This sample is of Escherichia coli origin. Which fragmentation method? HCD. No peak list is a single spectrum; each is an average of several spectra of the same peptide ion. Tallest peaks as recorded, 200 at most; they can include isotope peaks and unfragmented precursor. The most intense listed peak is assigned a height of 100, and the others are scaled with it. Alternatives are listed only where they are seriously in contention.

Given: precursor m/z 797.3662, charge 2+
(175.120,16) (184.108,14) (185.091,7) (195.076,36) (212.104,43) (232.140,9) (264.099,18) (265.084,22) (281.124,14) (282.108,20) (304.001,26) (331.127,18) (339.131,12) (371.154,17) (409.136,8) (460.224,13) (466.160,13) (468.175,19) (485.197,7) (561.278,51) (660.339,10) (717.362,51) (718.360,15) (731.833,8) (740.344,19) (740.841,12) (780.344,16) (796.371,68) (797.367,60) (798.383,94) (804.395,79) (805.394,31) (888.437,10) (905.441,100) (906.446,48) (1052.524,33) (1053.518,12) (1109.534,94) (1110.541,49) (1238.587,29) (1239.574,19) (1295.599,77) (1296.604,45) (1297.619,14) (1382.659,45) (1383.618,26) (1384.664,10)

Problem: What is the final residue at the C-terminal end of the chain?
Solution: Arginine, symbol R.

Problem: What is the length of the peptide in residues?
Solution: 16 amino acid residues.

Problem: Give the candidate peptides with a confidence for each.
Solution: NPSGEGFTSGVTNNGR, probability 99%

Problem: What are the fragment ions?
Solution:
mz,ion
175.12,y1
184.11,a2
185.09,internal PS
195.08,b2-NH3
212.10,b2
232.14,y2
281.12,b3-H2O
282.11,b3-NH3
331.13,internal SGEG
339.13,b4-NH3
371.15,internal PSGE
460.22,y4
468.18,b5-NH3
485.20,b5
561.28,y5
660.34,y6
717.36,y7
718.36,y7+i
731.83,y15-NH3²⁺
740.34,y15²⁺
740.84,y15²⁺+i
797.37,precursor²⁺
804.40,y8
805.39,y8+i
888.44,y9-NH3
905.44,y9
906.45,y9+i
1052.52,y10
1053.52,y10+i
1109.53,y11
1110.54,y11+i
1238.59,y12
1239.57,y12+i
1295.60,y13
1296.60,y13+i
1297.62,y13+2i
1382.66,y14

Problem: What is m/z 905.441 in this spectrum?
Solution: That peak, m/z 905.441, is y9: the last 9 residues (TSGVTNNGR), charge 1+.

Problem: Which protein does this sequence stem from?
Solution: Outer membrane porin C (ompC, P06996), residues 176 to 191.

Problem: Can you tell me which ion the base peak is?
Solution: At m/z 905.441 the ion is y9, which denotes the last 9 residues (TSGVTNNGR), charge 1+.

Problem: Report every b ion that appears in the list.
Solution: b2 and b5.